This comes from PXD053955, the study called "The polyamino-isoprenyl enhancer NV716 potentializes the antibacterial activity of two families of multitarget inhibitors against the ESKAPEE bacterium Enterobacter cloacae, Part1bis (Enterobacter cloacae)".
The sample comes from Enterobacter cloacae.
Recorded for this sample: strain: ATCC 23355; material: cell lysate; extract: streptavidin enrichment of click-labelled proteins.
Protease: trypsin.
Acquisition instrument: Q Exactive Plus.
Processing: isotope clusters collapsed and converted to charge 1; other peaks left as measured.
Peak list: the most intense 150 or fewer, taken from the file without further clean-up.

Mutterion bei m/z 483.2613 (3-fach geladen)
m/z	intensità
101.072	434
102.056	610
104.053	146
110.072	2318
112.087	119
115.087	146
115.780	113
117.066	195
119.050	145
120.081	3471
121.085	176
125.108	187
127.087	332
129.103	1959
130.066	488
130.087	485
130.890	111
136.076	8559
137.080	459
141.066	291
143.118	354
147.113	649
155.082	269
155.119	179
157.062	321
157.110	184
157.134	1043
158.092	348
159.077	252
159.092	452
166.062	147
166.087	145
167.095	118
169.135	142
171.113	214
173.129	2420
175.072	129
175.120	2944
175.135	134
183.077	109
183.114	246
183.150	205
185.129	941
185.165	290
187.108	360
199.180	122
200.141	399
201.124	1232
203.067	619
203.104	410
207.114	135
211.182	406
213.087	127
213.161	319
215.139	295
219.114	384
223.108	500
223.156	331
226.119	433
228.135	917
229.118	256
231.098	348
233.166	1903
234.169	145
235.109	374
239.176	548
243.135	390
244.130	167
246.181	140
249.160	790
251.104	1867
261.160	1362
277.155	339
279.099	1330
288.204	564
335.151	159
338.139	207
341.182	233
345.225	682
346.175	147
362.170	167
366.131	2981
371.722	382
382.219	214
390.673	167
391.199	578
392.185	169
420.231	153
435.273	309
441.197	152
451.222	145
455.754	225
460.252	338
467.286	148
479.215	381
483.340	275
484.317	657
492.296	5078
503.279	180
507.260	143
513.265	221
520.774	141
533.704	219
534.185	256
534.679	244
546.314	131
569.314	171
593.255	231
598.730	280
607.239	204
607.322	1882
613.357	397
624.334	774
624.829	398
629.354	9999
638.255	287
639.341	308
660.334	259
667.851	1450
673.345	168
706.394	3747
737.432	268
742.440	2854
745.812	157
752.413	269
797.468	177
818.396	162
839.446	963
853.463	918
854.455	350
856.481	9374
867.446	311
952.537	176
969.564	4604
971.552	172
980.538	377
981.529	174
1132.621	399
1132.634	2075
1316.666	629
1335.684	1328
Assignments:
* 175.120 = y1 +R
* 288.204 = y2 +L
* 435.273 = y3 +F
* 492.296 = y4 +G
* 629.354 = y5 +H
* 742.440 = y6 +L
* 371.722 = y6^2+
* 856.481 = y7 +N
* 969.564 = y8 +L
* 1132.621 = y9 +Y
* 624.334 = y10^2+ +D
* 667.851 = y11^2+ +S
* 201.124 = b2 +IS
* 479.215 = b4 +DY
* 507.260 = b9^2+
* 157.110 = y1-18
* 158.092 = y1-17
* 839.446 = y7-17
* 420.231 = y7-17^2+
* 952.537 = y8-17
* 1316.666 = y11-18
* 183.114 = b2-18
* 173.129 = a2
* 451.222 = a4
* 175.072 = SD-28 internal
* 200.141 = LN-28 internal
* 203.067 = SD internal
* 228.135 = LN internal
* 233.166 = FL-28 internal
* 249.160 = YL-28 internal
* 251.104 = DY-28 internal
* 261.160 = FL internal
* 277.155 = YL internal
* 279.099 = DY internal
* 366.131 = SDY internal
* 391.199 = YLN internal
* 392.185 = DYL internal
* 110.072 = imm. H
* 112.087 = imm. R-17
* 120.081 = imm. F
* 136.076 = imm. Y
* 121.085 = imm. F 13C
* 137.080 = imm. Y 13C
* 234.169 = FL-28 internal 13C
Peptide matches:
#1 ISDYLNLHGFLR (99%)
Molecular formula: C67H102N18O18
Calculated monoisotopic mass: 1446.7619 Da
Matched intensity: 66%
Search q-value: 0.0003
Precursor neutral mass: 1446.762 Da